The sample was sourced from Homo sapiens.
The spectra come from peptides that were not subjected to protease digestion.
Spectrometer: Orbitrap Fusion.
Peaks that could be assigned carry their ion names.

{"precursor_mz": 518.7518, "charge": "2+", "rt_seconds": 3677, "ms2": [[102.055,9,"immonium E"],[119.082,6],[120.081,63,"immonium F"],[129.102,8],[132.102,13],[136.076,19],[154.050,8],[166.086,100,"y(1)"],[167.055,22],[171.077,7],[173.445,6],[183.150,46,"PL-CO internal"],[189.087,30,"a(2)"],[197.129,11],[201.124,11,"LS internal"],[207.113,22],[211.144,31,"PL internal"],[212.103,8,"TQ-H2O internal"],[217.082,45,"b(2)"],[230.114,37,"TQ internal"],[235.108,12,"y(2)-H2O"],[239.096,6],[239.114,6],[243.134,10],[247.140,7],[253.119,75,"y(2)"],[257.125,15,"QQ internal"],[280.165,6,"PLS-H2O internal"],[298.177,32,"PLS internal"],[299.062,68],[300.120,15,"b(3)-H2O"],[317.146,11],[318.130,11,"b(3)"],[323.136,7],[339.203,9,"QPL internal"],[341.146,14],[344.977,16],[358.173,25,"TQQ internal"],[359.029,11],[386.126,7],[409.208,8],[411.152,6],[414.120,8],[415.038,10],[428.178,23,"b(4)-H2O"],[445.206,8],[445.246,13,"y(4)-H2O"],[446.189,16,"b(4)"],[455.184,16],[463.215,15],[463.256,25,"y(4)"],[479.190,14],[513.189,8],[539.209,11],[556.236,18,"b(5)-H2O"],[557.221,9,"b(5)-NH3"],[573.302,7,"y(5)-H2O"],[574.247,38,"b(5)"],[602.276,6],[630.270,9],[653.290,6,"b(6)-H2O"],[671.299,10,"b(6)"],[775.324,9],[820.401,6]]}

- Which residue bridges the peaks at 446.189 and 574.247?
  The interval measures 128.058 and matches glutamine (Q), residue mass 128.059.

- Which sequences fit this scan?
  1. SETQQPLSF [0.99]

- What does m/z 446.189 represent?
  m/z 446.189 represents b(4), namely the first 4 residues (SETQ), charge 1+.

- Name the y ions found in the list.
  y1, y2 and y4.

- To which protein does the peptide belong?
  Protein cordon-bleu (COBL, O75128), residues 110 to 118.